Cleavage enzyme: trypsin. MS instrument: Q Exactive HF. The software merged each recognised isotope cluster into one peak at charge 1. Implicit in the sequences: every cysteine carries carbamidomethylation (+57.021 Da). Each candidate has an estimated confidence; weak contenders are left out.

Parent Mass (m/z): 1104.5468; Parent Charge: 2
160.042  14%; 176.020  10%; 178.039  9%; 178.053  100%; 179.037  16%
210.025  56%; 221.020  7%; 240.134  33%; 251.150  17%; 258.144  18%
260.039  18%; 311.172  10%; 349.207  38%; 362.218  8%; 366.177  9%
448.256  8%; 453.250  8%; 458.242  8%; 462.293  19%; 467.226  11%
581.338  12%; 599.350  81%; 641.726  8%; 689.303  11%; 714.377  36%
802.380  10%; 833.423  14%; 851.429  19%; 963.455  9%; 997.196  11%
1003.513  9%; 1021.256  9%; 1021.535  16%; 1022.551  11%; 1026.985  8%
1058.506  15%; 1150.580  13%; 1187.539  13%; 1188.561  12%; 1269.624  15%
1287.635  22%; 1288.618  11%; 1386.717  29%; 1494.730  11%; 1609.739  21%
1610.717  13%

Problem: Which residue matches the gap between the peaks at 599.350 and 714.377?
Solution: The residue mass of asparagine (N) with deamidation is 115.027, which matches the gap of 115.027.

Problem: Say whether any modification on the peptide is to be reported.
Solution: Affirmative: deamidation on N15.

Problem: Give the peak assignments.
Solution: y3 = 349.207; y4 = 462.293; y5 = 599.350; y6 = 714.377; y7 = 851.429; y9 = 1021.535; y10 = 1150.580; y11 = 1287.635; y12 = 1386.717; b3 = 258.144; b10 = 1058.506; b11 = 1187.539; b14 = 1494.730; b15 = 1609.739; y5-H2O = 581.338; y7-H2O = 833.423; y9-H2O = 1003.513; y11-H2O = 1269.624; b3-H2O = 240.134; b5-H2O = 458.242; int. LH = 251.150; int. VHE = 366.177; int. N[+0.9840]HLT = 467.226

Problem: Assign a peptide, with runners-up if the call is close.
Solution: GSLFACSVVHEGLHN[+0.9840]HLTTK, 0.99

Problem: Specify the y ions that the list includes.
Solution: y3, y4, y5, y6, y7, y9, y10, y11 and y12.

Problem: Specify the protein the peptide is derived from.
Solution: Ig-like domain-containing protein (Q9D8L4), residues 446 to 465 (not unique: other genes encoding it, 3).

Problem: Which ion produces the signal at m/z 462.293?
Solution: The peak at m/z 462.293 belongs to y4, i.e. the last 4 residues (LTTK), charge 1+.

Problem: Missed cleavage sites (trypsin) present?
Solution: Zero.